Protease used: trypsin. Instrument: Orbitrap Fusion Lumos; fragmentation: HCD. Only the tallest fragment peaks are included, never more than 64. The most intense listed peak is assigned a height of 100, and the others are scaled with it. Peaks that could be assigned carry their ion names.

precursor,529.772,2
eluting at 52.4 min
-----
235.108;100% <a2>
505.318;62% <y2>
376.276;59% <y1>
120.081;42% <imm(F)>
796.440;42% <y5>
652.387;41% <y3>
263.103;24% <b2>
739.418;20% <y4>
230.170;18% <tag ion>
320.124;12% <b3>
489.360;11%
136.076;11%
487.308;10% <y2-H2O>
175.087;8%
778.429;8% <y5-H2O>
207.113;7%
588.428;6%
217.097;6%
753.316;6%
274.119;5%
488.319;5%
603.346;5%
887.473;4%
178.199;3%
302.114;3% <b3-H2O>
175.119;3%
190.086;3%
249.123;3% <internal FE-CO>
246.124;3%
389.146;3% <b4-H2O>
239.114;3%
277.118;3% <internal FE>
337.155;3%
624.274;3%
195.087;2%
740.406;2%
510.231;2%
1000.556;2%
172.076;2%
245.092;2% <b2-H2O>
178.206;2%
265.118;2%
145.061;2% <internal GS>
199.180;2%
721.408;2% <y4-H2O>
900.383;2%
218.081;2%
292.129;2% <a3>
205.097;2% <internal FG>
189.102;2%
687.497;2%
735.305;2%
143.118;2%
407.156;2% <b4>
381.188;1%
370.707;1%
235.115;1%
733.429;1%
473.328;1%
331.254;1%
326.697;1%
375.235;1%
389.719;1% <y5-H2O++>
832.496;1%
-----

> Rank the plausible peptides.
DFGSFEK[TMT6plex]
Conf.: firm

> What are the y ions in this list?
y1, y2, y3, y4 and y5.

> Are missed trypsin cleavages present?
None present.

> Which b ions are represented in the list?
b2, b3 and b4.

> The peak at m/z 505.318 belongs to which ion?
The identity of the m/z 505.318 peak is y2: the last 2 residues (EK), charge 1+.